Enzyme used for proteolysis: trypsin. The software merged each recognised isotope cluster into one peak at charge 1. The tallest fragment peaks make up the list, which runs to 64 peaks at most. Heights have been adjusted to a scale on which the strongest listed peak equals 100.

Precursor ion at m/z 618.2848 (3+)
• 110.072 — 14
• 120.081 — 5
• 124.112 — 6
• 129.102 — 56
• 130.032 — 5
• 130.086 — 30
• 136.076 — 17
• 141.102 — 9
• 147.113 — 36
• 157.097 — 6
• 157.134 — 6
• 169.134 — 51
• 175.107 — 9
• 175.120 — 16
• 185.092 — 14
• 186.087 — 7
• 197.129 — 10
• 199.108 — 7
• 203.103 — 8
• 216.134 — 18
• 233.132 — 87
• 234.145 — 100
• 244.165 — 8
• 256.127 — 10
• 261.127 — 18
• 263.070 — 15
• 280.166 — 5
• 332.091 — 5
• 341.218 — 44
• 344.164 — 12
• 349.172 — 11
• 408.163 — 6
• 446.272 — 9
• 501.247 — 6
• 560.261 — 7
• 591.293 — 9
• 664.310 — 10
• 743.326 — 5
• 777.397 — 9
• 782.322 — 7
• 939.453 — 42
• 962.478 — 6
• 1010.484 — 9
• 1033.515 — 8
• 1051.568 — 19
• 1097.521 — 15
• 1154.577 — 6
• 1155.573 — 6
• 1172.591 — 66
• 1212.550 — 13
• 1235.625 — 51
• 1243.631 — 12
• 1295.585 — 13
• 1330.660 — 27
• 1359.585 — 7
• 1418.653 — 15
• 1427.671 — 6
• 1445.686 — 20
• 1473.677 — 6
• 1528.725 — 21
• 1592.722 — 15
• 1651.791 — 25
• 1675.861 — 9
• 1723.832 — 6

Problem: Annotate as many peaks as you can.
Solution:
| m/z | ion |
|---|---|
| 147.113 | y1 |
| 234.145 | y2 |
| 349.172 | y3 |
| 591.293 | y5 |
| 1172.591 | y10 |
| 1243.631 | y11 |
| 1330.660 | y12 |
| 1445.686 | y13 |
| 1592.722 | y14 |
| 261.127 | b2 |
| 408.163 | b3 |
| 129.102 | y1-H2O |
| 130.086 | y1-NH3 |
| 216.134 | y2-H2O |
| 1154.577 | y10-H2O |
| 1155.573 | y10-NH3 |
| 1427.671 | y13-H2O |
| 1528.725 | y14-CH4SO |
| 197.129 | b2-CH4SO |
| 344.164 | b3-CH4SO |
| 233.132 | a2 |
| 256.127 | int. SAP |
| 263.070 | int. M(ox)D |

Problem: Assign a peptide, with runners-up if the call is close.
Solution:
1. M(ox)IM(ox)DSAPVNRDELDSK (confidence 0.99)

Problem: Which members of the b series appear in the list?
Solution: b2 and b3.

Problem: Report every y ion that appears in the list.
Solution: y1, y2, y3, y5, y10, y11, y12, y13 and y14.